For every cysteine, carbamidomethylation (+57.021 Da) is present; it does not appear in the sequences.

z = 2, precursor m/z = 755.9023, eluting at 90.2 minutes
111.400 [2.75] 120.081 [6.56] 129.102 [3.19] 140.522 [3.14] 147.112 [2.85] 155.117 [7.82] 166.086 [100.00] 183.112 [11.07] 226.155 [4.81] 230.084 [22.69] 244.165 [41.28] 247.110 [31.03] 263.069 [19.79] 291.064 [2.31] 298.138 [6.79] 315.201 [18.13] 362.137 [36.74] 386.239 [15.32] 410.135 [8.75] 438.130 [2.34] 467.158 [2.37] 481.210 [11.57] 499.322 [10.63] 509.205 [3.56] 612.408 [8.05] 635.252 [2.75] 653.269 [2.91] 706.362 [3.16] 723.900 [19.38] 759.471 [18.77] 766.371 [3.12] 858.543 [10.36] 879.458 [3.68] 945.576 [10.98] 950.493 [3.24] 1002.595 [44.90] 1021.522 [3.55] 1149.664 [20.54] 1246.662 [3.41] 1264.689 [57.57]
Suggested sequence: VM[Oxidation]DFGSVFLLAAPK
Assignment confidence: 99%
Matched intensity: 73%; Bonds covered: 13 of 13; Protein match: Ribonuclease (AXG93_1027s1120, A0A176W327); Organism: Marchantia polymorpha; Order not shown by the fragments: none
Marked peaks: 120.081 [Imm-F]; 129.102 [y1-H2O]; 147.112 [y1]; 183.112 [b2-CH4SO]; 226.155 [y2-H2O]; 244.165 [y2]; 247.110 [b2]; 263.069 [internal M[Oxidation]D]; 298.138 [b3-CH4SO]; 315.201 [y3]; 362.137 [b3]; 386.239 [y4]; 410.135 [internal M[Oxidation]DF]; 467.158 [internal M[Oxidation]DFG]; 481.210 [a4]; 499.322 [y5]; 509.205 [b4]; 612.408 [y6]; 635.252 [b6-H2O]; 706.362 [y13^2]; 723.900 [p-CH4SO^2]; 759.471 [y7]; 858.543 [y8]; 945.576 [y9]; 1002.595 [y10]; 1149.664 [y11]; 1264.689 [y12]

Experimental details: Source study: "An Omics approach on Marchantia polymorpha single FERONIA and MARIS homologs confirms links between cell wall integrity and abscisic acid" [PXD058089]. The biological material was derived from Marchantia polymorpha. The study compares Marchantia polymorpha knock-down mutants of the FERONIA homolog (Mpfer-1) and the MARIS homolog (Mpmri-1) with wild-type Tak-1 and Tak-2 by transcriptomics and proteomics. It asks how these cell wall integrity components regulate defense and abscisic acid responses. Sample conditions: run type: fraction series; material: thallus with rhizoids; pooled conditions: Tak-1, Tak-2, Mpfer-1, Mpmri-1; extract: strong cation exchange fractionation; fraction: SCX fraction 7. Digested with trypsin. For these measurements the instrument was Q Exactive Plus and fragmentation was done by HCD.